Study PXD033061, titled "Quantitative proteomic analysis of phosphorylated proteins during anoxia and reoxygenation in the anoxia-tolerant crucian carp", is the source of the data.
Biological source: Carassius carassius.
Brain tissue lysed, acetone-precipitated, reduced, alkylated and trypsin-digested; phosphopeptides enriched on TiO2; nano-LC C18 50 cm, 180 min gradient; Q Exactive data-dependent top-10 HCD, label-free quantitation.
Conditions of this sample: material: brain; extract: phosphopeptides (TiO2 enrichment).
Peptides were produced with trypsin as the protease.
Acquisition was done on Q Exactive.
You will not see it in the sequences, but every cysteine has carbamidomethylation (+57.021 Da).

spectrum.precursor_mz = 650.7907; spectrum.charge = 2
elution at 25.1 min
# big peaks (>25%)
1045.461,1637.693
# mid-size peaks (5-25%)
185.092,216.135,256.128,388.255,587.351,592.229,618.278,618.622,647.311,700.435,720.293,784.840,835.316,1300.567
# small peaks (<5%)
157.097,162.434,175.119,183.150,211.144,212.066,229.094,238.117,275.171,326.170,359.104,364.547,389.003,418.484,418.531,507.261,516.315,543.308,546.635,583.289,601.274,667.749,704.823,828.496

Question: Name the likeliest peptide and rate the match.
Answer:
#1 SPAPLDQPCCR	almost certain, 99%

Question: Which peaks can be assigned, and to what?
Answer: y1 +R = 175.119, y4 +PCC = 592.229, y5 +Q = 720.293, y6 +D = 835.316, y8 +PL = 1045.461, b2 +SP = 185.092, b3 +A = 256.128, b3-18 = 238.117, a2 = 157.097, parent = 1300.567, internal PLD = 326.170